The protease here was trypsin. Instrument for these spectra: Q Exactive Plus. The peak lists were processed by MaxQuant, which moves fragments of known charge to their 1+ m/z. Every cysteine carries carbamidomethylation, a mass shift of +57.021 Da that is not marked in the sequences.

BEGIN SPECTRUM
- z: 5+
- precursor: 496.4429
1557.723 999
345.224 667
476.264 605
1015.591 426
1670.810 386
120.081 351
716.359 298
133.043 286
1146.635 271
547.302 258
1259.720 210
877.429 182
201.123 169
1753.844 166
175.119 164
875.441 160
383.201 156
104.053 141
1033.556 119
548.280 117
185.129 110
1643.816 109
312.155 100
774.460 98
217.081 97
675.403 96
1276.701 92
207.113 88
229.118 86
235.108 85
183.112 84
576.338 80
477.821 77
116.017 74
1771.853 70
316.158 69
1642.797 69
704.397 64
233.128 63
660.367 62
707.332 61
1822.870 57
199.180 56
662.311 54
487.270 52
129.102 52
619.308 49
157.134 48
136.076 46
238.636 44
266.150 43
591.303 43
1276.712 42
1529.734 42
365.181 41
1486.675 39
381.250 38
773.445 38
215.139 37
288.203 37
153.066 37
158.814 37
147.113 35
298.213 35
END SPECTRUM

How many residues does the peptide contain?
A total of 22 residues.

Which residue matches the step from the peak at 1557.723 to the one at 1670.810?
Difference 113.087, in line with leucine or isoleucine (L/I) (residue mass 113.084).

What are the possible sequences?
1. FSVVSDKNHMHFGAITCAMGIR	secure

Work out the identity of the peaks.
b14 1557.723, y3 345.224, y4 476.264, b15 1670.810, F immonium 120.081, C(cam) immonium 133.043, y5 547.302, b16-H2O 1753.844, y1 175.119, M immonium 104.053, AI internal 185.129, a2 207.113, b2 235.108, b16 1771.853, y6 707.332, AI-CO internal 157.134, y4++ 238.636, a14 1529.734, IT internal 215.139, y2 288.203

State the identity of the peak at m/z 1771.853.
Peak m/z 1771.853 -> b16: the first 16 residues (FSVVSDKNHMHFGAIT), charge 1+.

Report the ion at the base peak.
The annotation at m/z 1557.723 is b14, which stands for the first 14 residues (FSVVSDKNHMHFGA), charge 1+.